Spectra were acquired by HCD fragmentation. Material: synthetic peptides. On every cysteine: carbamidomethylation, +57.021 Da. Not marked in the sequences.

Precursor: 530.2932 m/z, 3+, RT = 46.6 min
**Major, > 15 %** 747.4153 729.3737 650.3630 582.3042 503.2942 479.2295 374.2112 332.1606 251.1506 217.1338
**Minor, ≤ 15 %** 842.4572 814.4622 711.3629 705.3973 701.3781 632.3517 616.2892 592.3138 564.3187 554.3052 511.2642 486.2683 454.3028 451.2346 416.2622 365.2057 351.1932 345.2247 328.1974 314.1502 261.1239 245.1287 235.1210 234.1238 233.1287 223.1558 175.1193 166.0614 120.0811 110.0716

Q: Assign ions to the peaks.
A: {"y1 +R": 175.1193, "y3 +GL": 345.2247, "y4 +A": 416.2622, "y5 +S": 503.2942, "y6 +F": 650.3630, "y7 +P": 747.4153, "y7^2": 374.2112, "b2 +IH": 251.1506, "b4 +PY": 511.2642, "b5 +A": 582.3042, "b6 +F": 729.3737, "b7 +I": 842.4572, "y3-NH3": 328.1974, "y5-NH3": 486.2683, "y6-H2O": 632.3517, "y7-H2O^2": 365.2057, "b6-H2O": 711.3629, "a2": 223.1558, "a5": 554.3052, "a6": 701.3781, "a7": 814.4622, "int PF-CO": 217.1338, "int PY-CO": 233.1287, "int HP": 235.1210, "int PF": 245.1287, "int PY": 261.1239, "int PYA": 332.1606, "int PYAF": 479.2295, "int PYAFI": 592.3138, "imm H": 110.0716, "imm F": 120.0811}

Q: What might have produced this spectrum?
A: {"IHPYAFIPFSAGLR": "99%"}

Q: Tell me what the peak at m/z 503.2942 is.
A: Identity of m/z 503.2942: y5 - the last 5 residues (SAGLR), charge 1+.

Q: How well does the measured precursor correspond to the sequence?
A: The calculated m/z is 530.2927, so the error is +1.0 ppm.

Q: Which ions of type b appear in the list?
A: b2, b4, b5, b6 and b7.